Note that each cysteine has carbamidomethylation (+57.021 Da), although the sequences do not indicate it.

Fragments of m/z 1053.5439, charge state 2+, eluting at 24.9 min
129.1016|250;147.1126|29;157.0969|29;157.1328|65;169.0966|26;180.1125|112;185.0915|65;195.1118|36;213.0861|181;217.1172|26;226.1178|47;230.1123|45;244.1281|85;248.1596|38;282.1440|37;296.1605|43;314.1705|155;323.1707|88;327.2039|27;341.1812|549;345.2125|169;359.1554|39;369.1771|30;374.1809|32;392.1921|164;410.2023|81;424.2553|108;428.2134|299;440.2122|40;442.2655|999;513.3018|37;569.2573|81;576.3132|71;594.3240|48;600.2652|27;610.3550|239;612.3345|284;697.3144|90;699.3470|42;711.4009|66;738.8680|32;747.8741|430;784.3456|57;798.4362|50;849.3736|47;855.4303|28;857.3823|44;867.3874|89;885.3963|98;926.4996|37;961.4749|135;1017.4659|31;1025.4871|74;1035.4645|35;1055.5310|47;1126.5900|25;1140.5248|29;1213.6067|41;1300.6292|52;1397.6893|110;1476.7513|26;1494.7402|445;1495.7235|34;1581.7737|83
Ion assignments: {"y1 +K": 147.1126, "y2 +T": 248.1596, "y3 +P": 345.2125, "y4 +P": 442.2655, "y5 +A": 513.3018, "y6 +P": 610.3550, "y7 +T": 711.4009, "y8 +S": 798.4362, "y9 +Q": 926.4996, "y10 +E": 1055.5310, "y12 +SA": 1213.6067, "y13 +S": 1300.6292, "y14 +P": 1397.6893, "y14^2+": 699.3470, "y15 +P": 1494.7402, "y15^2+": 747.8741, "y16 +S": 1581.7737, "y17^2+ +K": 855.4303, "y19^2+ +PD": 961.4749, "b6": 612.3345, "y1-H2O": 129.1016, "y3-H2O": 327.2039, "y4-H2O": 424.2553, "y15-H2O^2+": 738.8680, "b6-H2O": 594.3240, "a2": 157.1328, "internal-SP-CO": 157.0969, "internal-PA": 169.0966, "internal-SP": 185.0915, "internal-PP": 195.1118, "internal-PD": 213.0861, "internal-DK": 244.1281, "internal-SPP": 282.1440, "internal-PPT": 296.1605, "internal-PDK": 341.1812, "internal-SPPS": 369.1771, "internal-PDKS": 428.2134, "internal-PPSSA": 440.2122, "internal-PPSSAE": 569.2573, "internal-PSSAEQ": 600.2652}
Top candidate: ALPDKSPPSSAEQSTPAPPTK (99%)
Modifications: none
Calculated monoisotopic mass: 2105.0641 Da
Precursor error: +4.4 ppm
Explained intensity: 78%
Source protein: Ladinin-1 (Lad1, P57016)
Location: 323-343
Taxon: Mus musculus
Neutral mass: 2105.073 Da
Residues the ladder does not order: A1-L2, P3-D4, S10-A11

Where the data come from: Organism: Mus musculus. The sample: material: keratinocytes; genotype: Cre-inducible TurboID-MAP3K1 transgenic. The protease here was trypsin. Instrument: Orbitrap Eclipse, HCD.